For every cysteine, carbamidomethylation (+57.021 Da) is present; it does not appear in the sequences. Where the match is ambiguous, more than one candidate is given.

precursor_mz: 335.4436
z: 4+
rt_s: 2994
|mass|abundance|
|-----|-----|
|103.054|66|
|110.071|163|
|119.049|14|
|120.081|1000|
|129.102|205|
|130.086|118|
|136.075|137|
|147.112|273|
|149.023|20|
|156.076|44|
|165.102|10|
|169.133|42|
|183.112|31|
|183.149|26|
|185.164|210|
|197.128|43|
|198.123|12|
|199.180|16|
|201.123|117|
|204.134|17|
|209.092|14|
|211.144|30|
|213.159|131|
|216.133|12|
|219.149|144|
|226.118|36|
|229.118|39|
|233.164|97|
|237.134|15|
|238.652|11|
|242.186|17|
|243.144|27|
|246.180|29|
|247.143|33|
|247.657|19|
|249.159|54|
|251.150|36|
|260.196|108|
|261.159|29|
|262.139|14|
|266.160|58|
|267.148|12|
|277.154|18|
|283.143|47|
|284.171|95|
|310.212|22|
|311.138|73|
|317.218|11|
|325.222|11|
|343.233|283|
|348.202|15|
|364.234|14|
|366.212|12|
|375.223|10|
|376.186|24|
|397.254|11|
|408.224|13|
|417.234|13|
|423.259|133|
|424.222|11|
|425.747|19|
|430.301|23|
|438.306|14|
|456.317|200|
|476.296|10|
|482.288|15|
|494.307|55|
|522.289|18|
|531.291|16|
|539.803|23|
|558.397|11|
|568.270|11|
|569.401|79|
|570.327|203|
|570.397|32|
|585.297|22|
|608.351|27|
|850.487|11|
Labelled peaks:
110.071 H immonium
120.081 F immonium
129.102 y1-H2O
130.086 y1-NH3
147.112 y1
183.149 internal-PI-CO
201.123 internal-LD-CO
211.144 internal-PI
229.118 internal-LD
233.164 a2
243.144 internal-NK
247.657 y4++
251.150 internal-IH
261.159 b2
266.160 y2-H2O
267.148 y2-NH3
284.171 y2
348.202 internal-PIH
376.186 b3
397.254 y3
417.234 y7-NH3++
425.747 y7++
476.296 y4-H2O
482.288 y8++
494.307 y4
531.291 y9-NH3++
539.803 y9++
585.297 b5-H2O
608.351 y5
850.487 y7
Putative peptide: FLDLNKNPIHK [0.99]
Chemical formula: C62H99N17O16 | Monoisotopic mass: 1337.7456 Da | Protein match: Leucine-rich repeat neuronal protein 1 (LRRN1, Q6UXK5) | Taxon: Homo sapiens | Order taken from the database: F1-L2, N5-K6

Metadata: Sample species: Homo sapiens. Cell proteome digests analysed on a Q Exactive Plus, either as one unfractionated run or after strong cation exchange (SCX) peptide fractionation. Experimental condition: method: strong cation exchange fractionation; extract: strong cation exchange peptide fraction; fraction: SCX fraction X. The peptides come from proteins digested with trypsin. Fragmentation by HCD.